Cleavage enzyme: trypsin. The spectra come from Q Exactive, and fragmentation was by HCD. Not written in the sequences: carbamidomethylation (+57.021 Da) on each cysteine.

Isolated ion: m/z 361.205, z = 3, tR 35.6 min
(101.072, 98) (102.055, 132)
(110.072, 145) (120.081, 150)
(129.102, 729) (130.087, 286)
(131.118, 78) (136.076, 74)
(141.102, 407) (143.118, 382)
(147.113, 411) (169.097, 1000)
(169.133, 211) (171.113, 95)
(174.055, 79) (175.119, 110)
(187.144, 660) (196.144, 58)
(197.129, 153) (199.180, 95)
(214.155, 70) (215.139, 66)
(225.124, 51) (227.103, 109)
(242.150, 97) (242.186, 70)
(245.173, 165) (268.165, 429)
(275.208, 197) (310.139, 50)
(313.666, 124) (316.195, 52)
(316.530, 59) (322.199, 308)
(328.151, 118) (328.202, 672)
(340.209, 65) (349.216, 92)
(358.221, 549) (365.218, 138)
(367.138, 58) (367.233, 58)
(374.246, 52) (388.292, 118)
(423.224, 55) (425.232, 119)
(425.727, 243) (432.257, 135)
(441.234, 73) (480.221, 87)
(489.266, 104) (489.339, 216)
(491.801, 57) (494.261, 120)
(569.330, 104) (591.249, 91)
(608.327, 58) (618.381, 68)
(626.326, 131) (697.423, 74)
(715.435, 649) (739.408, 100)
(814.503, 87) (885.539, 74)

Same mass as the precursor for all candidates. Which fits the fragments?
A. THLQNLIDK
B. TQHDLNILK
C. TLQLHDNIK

The answer is C. Matched fragment ions of the b and y series: 1 for A, 4 for B and 6 for C.

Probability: 99%
Fragment annotation: y1-H2O (129.10), a2 (187.14), y1 (147.11), y1-NH3 (130.09), y7-NH3++ (425.73), b2-H2O (197.13), Imm-H (110.07), y5 (626.33), y5++ (313.67), y7-H2O++ (425.23), y4 (489.27), y6 (739.41), Imm-Q (101.07), LHDN internal (480.22), y2-H2O (242.19), b2 (215.14), HDN internal (367.14)
Likely also present: VPAVPETLKK [z=3] - b3 (268.17), y2 (275.21), b4 (367.23), y3 (388.29), y4 (489.34), y5 (618.38), y6 (715.44), y7 (814.50), y8 (885.54)